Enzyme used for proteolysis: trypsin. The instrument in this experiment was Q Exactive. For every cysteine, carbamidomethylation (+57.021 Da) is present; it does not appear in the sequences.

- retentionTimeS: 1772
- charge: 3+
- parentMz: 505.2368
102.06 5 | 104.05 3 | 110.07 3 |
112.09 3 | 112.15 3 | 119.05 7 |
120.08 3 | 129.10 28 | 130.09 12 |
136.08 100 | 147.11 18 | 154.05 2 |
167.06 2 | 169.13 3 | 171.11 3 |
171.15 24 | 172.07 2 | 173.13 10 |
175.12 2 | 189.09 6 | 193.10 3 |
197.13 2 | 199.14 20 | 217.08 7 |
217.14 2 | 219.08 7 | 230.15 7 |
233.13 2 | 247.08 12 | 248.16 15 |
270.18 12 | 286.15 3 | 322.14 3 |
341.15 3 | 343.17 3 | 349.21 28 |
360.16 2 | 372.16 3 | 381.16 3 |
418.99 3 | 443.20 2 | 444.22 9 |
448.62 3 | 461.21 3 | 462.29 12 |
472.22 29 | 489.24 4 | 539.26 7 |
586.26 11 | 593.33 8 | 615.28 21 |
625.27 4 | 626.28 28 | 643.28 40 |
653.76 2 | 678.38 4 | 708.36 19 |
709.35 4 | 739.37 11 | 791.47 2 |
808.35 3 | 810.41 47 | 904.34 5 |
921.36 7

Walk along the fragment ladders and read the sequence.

Taking the precursor at m/z 505.2368 with its charge of 3+, we get a neutral mass of 1512.689 Da.

y-ion series, C-terminus onward, starting at 19.018 (water plus a proton):
y1 147.11: +128.09 = K
y2 248.16: +101.05 = T
y3 349.21: +101.05 = T
y4 462.29: +113.08 = L/I
y5 593.33: +131.04 = M
y6 708.36: +115.03 = D
From the last y ion to the whole peptide (MH+): 805.34 = an unresolved gap

b series, N-terminal end first, starting from the mass of a proton (1.007):
b2 286.15: +285.14 = a gap (could be E + R, or V + W, in either order)
b3 343.17: +57.02 = G
b4 472.22: +129.05 = E
b5 586.26: +114.04 = N
b6 643.28: +57.02 = G
b8 921.36: +278.08 = a gap (could be D + Y, or M + M(+15.99), in either order)

From b 643.28, y 708.36 and the neutral mass: 163.06 = Y

Together the steps give <285.14>GENGYDMLTTK, with each open stretch written as its mass. L is written for L/I.

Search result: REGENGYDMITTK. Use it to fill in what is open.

The gap of 285.14 is RE, calculated 285.144.
Peptide mass: 1512.688 Da (calculated).

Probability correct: 0.99
Ions assigned: {"y1": 147.11, "y2": 248.16, "y3": 349.21, "y4": 462.29, "y5": 593.33, "y6": 708.36, "b2": 286.15, "b3": 343.17, "b4": 472.22, "b5": 586.26, "b6": 643.28, "b6(2+)": 322.14, "b8": 921.36, "y1-H2O": 129.10, "y1-NH3": 130.09, "y2-H2O": 230.15, "b6-H2O": 625.27, "b8-NH3": 904.34, "a4": 444.22, "a6": 615.28, "internal NG": 172.07, "internal DM-CO": 219.08, "internal DM": 247.08, "internal DMI": 360.16, "internal DMIT": 461.21, "imm. E": 102.06, "imm. M": 104.05, "imm. R-NH3": 112.09, "imm. Y": 136.08}
Another precursor seems to contribute: VVALSGGYSR, 2+, precursor 504.78. Ions: y1 175.12, b2 199.14, b3 270.18, y5 539.26, y7 739.37, y8 810.41